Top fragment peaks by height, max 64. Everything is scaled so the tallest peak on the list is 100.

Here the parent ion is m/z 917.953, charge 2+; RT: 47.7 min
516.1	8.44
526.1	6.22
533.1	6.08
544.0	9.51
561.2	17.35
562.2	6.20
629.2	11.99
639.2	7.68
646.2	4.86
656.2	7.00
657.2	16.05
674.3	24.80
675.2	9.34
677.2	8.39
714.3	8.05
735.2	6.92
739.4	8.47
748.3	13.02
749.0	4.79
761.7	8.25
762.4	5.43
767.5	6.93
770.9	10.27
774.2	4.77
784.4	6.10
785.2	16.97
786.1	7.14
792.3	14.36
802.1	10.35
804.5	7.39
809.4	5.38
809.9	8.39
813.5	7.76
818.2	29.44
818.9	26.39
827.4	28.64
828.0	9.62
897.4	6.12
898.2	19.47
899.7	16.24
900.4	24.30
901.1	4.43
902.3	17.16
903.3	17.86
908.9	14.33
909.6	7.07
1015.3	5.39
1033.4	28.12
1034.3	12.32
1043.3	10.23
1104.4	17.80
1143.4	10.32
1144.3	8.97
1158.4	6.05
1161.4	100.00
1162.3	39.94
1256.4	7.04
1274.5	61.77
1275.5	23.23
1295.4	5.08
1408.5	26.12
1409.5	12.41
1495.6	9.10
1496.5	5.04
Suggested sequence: FGENIIGAIQDHISGTY (prob. 99%)
Modifications: none | Calculated monoisotopic mass: 1833.8897 Da | Matched intensity: 65% | Bond coverage: 10 of 16 | Protein match: DNA-directed RNA polymerase subunit Rpo1N (rpo1N, P0CX02) | Observed mass: 1833.891 Da | Specificity: one end was not made by the enzyme | Order not fixed by the main ion series: F1-I5, I9-Q10, G15-T16
Ions assigned: 533.1 a5, 561.2 b5, 562.2 b5 iso1, 646.2 a6, 656.2 b6-H2O, 657.2 b6-NH3, 674.3 b6, 675.2 b6 iso1, 677.2 y6, 714.3 b7-NH3, 748.3 b14++, 784.4 b8-H2O, 785.2 b8-NH3, 786.1 b8-NH3 iso1, 792.3 y7, 827.4 b16++, 897.4 b9-H2O, 902.3 y8-H2O, 908.9 parent-H2O++, 1015.3 y9-H2O, 1033.4 y9, 1034.3 y9 iso1, 1043.3 b10, 1104.4 y10, 1158.4 b11, 1161.4 y11, 1162.3 y11 iso1, 1274.5 y12, 1275.5 y12 iso1, 1295.4 b12, 1408.5 b13, 1409.5 b13 iso1, 1495.6 b14, 1496.5 b14 iso1

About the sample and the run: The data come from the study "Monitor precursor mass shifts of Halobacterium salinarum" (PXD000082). The study's record names Halobacterium salinarum and Homo sapiens. Experimental condition: strain: NRC-1; material: gas vesicle-depleted cell lysate; medium: complex Halobacterium medium with trace metals (CM+). The peptides come from proteins digested with trypsin. Fragment spectra were generated by CID and measured on LTQ Orbitrap. Fragment m/z values are accurate only to about 0.5.